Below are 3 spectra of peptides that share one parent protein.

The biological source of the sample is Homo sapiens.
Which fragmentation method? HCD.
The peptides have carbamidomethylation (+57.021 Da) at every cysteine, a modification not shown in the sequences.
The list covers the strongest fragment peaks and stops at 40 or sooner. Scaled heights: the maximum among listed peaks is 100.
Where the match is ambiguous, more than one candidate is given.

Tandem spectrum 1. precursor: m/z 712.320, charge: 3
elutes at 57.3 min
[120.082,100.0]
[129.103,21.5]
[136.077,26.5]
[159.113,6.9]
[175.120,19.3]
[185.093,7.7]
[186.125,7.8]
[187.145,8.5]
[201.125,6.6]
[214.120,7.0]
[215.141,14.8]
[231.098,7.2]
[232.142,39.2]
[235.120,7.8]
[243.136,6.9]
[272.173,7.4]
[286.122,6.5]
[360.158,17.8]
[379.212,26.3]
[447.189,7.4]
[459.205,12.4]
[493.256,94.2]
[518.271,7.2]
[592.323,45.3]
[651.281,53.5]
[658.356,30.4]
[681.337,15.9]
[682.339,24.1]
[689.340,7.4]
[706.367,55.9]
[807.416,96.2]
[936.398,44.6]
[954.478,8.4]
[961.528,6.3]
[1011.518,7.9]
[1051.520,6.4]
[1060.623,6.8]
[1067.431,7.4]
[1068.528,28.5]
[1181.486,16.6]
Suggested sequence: DPFSGFPMGMGGFTNVNFGR (fairly high, 90%)
What each peak is: Imm-F (120.082), y1 (175.120), a2 (185.093), int NV-CO (186.125), int NV (214.120), y2 (232.142), int PMG (286.122), b3 (360.158), y3 (379.212), b4 (447.189), y4 (493.256), y5 (592.323), b6 (651.281), y6-NH3 (689.340), y6 (706.367), y7 (807.416), b9 (936.398), y8 (954.478), b10 (1067.431), y10 (1068.528), b12 (1181.486)

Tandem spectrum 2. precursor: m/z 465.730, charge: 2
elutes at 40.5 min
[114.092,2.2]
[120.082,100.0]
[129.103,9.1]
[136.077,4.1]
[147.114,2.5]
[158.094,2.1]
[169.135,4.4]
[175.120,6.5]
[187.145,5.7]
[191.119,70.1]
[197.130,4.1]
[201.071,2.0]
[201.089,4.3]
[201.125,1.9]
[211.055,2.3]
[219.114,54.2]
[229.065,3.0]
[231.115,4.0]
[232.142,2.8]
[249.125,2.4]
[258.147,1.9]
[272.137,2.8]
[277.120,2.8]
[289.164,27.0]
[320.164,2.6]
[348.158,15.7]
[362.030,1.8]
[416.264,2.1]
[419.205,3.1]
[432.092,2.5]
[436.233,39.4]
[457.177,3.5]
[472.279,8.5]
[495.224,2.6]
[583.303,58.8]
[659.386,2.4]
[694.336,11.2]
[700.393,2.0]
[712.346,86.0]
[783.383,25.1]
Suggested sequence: FAEFFGGR (high, 99%)
What each peak is: Imm-F (120.082), y1-NH3 (158.094), y1 (175.120), a2 (191.119), int AE (201.089), b2 (219.114), y2 (232.142), int EF-CO (249.125), y3-NH3 (272.137), int EF (277.120), y3 (289.164), a3 (320.164), b3 (348.158), y4-NH3 (419.205), y4 (436.233), b4 (495.224), y5 (583.303), y6-H2O (694.336), y6 (712.346), y7 (783.383)

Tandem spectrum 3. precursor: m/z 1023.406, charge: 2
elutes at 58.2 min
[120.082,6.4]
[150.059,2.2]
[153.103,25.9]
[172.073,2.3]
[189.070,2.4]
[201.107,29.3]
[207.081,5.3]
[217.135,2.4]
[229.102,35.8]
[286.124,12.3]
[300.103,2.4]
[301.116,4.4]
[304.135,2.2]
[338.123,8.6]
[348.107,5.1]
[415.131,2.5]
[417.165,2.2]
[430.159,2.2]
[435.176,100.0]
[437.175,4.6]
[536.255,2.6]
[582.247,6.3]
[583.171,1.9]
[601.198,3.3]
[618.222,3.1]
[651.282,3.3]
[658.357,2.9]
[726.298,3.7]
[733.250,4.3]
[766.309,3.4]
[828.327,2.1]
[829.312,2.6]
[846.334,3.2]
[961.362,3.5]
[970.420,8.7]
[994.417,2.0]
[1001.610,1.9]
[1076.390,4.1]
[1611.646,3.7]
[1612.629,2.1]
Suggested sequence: NGEEGMDIDDPFSGFPMGM (high, 99%)
What each peak is: Imm-F (120.082), y1 (150.059), b2 (172.073), y2-H2O (189.070), int PM-CO (201.107), y2 (207.081), int PM (229.102), int PMG (286.124), b3 (301.116), y3 (338.123), y4-H2O (417.165), b4 (430.159), y4 (435.176), int PFSGF (536.255), y5 (582.247), b6-NH3 (601.198), b6 (618.222), y7 (726.298), b7 (733.250), b8-H2O (828.327), b8-NH3 (829.312), b8 (846.334), b9 (961.362), y9 (970.420), b10 (1076.390), b15 (1611.646)

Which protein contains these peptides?
DnaJ homolog subfamily B member 1 (DNAJB1, P25685).

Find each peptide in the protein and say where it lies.
FAEFFGGR (102-109), NGEEGMDIDDPFSGFPMGM (120-138), DPFSGFPMGMGGFTNVNFGR (129-148).

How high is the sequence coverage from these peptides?
Covered: 37 of 340 residues = 11%.